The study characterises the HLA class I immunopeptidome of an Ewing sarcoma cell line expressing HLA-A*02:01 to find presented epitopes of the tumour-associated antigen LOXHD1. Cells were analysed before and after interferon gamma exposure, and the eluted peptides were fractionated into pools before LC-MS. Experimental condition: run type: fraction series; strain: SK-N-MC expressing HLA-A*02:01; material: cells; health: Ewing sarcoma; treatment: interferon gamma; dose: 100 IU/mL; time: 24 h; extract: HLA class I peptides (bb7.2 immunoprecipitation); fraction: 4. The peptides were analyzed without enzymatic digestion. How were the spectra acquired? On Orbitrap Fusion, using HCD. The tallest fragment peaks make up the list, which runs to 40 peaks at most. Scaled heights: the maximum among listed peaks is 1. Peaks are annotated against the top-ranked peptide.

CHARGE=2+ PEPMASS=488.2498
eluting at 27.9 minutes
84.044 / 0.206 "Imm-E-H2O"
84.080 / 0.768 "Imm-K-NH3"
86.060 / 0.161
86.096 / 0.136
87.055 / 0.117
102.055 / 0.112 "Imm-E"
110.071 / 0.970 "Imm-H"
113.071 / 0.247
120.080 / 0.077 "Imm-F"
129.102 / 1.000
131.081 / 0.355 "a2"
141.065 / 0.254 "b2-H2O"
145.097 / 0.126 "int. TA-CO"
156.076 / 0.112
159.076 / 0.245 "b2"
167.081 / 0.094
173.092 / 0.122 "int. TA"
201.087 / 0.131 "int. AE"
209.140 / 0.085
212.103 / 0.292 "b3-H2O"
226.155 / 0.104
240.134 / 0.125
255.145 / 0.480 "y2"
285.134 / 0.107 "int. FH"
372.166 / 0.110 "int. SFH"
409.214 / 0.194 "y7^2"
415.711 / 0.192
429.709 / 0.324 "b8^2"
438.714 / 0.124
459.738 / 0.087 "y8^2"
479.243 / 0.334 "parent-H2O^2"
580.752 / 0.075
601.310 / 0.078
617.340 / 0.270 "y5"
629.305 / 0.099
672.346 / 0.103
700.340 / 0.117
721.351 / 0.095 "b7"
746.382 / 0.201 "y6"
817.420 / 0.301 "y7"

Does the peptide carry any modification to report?
None to report.

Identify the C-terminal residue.
That is valine (V).

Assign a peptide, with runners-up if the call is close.
  GTAEKSFHV [very high]

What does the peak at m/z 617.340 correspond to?
m/z 617.340 is due to y5, that is, the last 5 residues (KSFHV), charge 1+.

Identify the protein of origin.
Hemicentin-1 (HMCN1, Q96RW7), residues 1625 to 1633.